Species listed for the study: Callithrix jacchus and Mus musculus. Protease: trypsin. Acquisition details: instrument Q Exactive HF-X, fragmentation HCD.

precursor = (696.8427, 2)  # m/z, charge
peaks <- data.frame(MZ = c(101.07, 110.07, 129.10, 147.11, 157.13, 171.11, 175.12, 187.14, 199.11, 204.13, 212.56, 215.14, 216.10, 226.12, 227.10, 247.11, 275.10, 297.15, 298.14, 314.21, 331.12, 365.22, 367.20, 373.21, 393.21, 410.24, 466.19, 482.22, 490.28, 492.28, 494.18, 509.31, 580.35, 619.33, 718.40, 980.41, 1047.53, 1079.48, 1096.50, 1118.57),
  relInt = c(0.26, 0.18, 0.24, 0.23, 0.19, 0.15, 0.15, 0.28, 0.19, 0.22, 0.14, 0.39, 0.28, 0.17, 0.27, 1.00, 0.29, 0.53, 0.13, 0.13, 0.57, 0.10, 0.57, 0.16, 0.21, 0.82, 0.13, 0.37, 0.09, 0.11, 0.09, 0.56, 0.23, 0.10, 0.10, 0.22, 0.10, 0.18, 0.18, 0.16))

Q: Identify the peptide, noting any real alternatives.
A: C(cm)IASNQVETLEK [strong, 90%]

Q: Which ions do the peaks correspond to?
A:
147.11	y1 +K
490.28	y4 +TLE
619.33	y5 +E
718.40	y6 +V
1047.53	y9 +SNQ
1118.57	y10 +A
275.10	b2 +C(cm)I
129.10	y1-H2O
247.11	a2
101.07	imm Q